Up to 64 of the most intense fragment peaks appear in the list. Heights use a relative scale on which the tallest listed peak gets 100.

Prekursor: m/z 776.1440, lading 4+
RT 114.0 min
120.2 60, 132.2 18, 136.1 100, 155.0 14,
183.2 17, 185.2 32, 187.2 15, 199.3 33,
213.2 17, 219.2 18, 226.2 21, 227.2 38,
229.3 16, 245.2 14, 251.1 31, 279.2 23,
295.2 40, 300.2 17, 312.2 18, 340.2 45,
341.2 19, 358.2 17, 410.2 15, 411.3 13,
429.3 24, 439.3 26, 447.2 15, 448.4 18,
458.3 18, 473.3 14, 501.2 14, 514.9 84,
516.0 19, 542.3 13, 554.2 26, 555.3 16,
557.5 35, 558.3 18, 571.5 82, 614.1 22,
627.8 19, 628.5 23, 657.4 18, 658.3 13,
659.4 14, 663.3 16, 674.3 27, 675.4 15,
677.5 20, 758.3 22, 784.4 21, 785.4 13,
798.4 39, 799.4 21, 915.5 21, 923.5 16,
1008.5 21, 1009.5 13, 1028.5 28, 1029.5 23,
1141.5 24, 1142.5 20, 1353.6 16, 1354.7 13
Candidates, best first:
1. ILAAYHDPM(+15.99)LLVPGANVDEDPLFAIDYI (strong)
PTMs: oxidation on M9; Calculated monoisotopic mass: 3100.5467 Da; Precursor mass error: +0.1 ppm; Share of listed intensity explained: 44%; Cleavages seen: 10 of 27; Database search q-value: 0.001; Protein: Uncharacterized protein (SPN3US_0165, G5DEQ8); Order not fixed by the main ion series: Y5-D7, P8-M9, P13-I25
Matched peaks:
120.2 60 (imm. F), 132.2 18 (y(1)), 136.1 100 (imm. Y), 155.0 14 (unassigned),
183.2 17 (unassigned), 185.2 32 (b(4)^2), 187.2 15 (unassigned), 199.3 33 (a(2)),
213.2 17 (unassigned), 219.2 18 (unassigned), 226.2 21 (unassigned), 227.2 38 (b(2)),
229.3 16 (unassigned), 245.2 14 (unassigned), 251.1 31 (unassigned), 279.2 23 (unassigned),
295.2 40 (y(2)), 300.2 17 (unassigned), 312.2 18 (unassigned), 340.2 45 (unassigned),
341.2 19 (unassigned), 358.2 17 (unassigned), 410.2 15 (y(3)), 411.3 13 (unassigned),
429.3 24 (unassigned), 439.3 26 (unassigned), 447.2 15 (unassigned), 448.4 18 (unassigned),
458.3 18 (unassigned), 473.3 14 (unassigned), 501.2 14 (unassigned), 514.9 84 (b(9)^2),
516.0 19 (unassigned), 542.3 13 (unassigned), 554.2 26 (unassigned), 555.3 16 (unassigned),
557.5 35 (unassigned), 558.3 18 (unassigned), 571.5 82 (b(10)^2), 614.1 22 (unassigned),
627.8 19 (b(11)^2), 628.5 23 (unassigned), 657.4 18 (unassigned), 658.3 13 (unassigned),
659.4 14 (unassigned), 663.3 16 (unassigned), 674.3 27 (unassigned), 675.4 15 (unassigned),
677.5 20 (b(12)^2), 758.3 22 (unassigned), 784.4 21 (b(7)), 785.4 13 (b(7) isotope),
798.4 39 (unassigned), 799.4 21 (unassigned), 915.5 21 (unassigned), 923.5 16 (unassigned),
1008.5 21 (unassigned), 1009.5 13 (unassigned), 1028.5 28 (b(9)), 1029.5 23 (b(9) isotope),
1141.5 24 (b(10)), 1142.5 20 (b(10) isotope), 1353.6 16 (b(12)), 1354.7 13 (b(12) isotope)

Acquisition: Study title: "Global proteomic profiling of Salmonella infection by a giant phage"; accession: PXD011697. The sample under study is from Salmonella phage SPN3US. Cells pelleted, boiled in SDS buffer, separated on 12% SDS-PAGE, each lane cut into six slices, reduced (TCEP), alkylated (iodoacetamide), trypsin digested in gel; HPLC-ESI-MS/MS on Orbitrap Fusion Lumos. The sample: material: cells; medium: M9CA medium with glucose. Proteins were digested with trypsin. Instrument used: Orbitrap Fusion Lumos. MS2 resolution: low (0.5 m/z tolerance).